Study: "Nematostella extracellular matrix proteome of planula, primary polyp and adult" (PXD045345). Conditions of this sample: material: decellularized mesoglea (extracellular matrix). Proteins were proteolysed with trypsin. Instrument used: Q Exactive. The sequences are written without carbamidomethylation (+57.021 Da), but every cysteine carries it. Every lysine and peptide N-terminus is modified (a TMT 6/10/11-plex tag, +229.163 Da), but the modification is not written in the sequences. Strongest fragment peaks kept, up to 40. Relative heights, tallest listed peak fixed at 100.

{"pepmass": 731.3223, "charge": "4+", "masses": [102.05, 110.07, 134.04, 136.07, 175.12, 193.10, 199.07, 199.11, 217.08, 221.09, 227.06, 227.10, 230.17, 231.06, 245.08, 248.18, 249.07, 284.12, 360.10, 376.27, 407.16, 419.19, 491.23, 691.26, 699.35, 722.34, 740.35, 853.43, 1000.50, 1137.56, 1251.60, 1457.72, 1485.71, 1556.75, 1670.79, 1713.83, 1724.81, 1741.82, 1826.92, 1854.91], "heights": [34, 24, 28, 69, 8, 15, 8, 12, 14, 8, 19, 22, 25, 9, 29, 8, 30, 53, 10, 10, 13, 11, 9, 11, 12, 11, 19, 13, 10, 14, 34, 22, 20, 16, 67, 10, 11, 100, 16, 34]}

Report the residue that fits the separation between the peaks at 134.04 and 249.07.
gap=115.03; residue=aspartate (D); residue mass=115.03

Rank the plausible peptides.
#1 DGNHSLFHNPHANALPEGYEDEDD (0.99)

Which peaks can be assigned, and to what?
{"y1": 134.04, "y2": 249.07, "b5": 740.35, "b6": 853.43, "b7": 1000.50, "b8": 1137.56, "b9": 1251.60, "b11": 1485.71, "b12": 1556.75, "b13": 1670.79, "b14": 1741.82, "b15": 1854.91, "y2-H2O": 231.06, "y3-H2O": 360.10, "b5-H2O": 722.34, "b14-NH3": 1724.81, "a11": 1457.72, "a14": 1713.83, "a15": 1826.92, "internal GY-CO": 193.10, "internal PE-CO": 199.11, "internal ED-CO": 217.08, "internal GY": 221.09, "internal ED-H2O": 227.06, "internal PE": 227.10, "internal ED": 245.08, "internal PEG": 284.12, "internal PHANA": 491.23, "internal PEGYED": 691.26, "imm E": 102.05, "imm H": 110.07, "imm Y": 136.07, "whole tag": 230.17}

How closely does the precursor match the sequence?
The expected m/z is 731.3246, making the error -3.1 ppm.

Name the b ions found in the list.
b5, b6, b7, b8, b9, b11, b12, b13, b14 and b15.

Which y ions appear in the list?
y1 and y2.